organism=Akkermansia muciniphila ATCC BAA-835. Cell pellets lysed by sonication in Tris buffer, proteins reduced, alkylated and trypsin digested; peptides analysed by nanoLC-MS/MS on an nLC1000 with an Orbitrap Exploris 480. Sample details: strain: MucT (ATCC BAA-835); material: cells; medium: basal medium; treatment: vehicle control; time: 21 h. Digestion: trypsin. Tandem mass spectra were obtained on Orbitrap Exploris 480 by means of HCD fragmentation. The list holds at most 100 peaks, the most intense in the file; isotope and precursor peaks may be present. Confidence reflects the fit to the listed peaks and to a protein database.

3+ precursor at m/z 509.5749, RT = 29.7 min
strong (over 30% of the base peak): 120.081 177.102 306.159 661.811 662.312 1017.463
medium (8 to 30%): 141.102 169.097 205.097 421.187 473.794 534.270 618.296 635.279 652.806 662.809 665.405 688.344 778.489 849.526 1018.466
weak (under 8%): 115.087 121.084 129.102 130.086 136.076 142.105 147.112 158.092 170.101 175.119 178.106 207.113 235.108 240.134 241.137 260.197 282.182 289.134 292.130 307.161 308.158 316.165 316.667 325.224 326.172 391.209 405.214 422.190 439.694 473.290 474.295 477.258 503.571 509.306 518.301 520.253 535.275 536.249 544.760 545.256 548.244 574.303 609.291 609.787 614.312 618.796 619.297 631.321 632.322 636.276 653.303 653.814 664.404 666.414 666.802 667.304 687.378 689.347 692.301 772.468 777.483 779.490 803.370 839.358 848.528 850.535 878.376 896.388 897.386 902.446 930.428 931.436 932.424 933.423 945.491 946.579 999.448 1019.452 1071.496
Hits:
* GFSFREDGPLDMR - very high, 99%
Chemical formula: C66H99N19O21S; Calculated monoisotopic mass: 1525.6984 Da; Precursor mass error: +2.9 ppm; Bonds covered: 10 of 12; Protein: Ribosomal RNA small subunit methyltransferase H (rsmH, B2UPL0); Protein positions: 326-338; Organism: Akkermansia muciniphila; Residues the ladder does not order: G1-F2, R5-E6
Explained peaks: imm(F) (120.081), imm(F) 13C (121.084), y1-NH3+ (158.092), y1+ (175.119), a2+ (177.102), a2+ 13C (178.106), b2+ (205.097), int(FS-CO) (207.113), int(FS) (235.108), y2-NH3+ (289.134), b3+ (292.130), y2+ (306.159), y2+ 13C (307.161), y5++ (316.165), y5++ 13C (316.667), int(PLD) (326.172), int(SFR) (391.209), y3+ (421.187), y3+ 13C (422.190), b8-H2O++ (439.694), precursor-H2O+++ (503.571), int(SFRE) (520.253), y4+ (534.270), y4+ 13C (535.275), y9-NH3++ (536.249), y9++ (544.760), int(FRED) (548.244), y10-H2O++ (609.291), y10-H2O++ 13C (609.787), y10++ (618.296), y10++ 13C (618.796), y10++ 13C2 (619.297), y5+ (631.321), y5+ 13C (632.322), y11-H2O++ (652.806), y11-H2O++ 13C (653.303), y11++ (661.811), y11++ 13C (662.312), y11++ 13C2 (662.809), y6+ (688.344), y6+ 13C (689.347), y7+ (803.370), b8-H2O+ (878.376), b8+ (896.388), b8+ 13C (897.386), y9-NH3+ (1071.496)
Apparently also in the isolation window: APALGYAILK (2+, m/z 508.81): y1+ (147.112), b2+ (169.097), b3+ (240.134), y2+ (260.197), y6+ (664.404), y7+ (777.483), y8+ (848.528)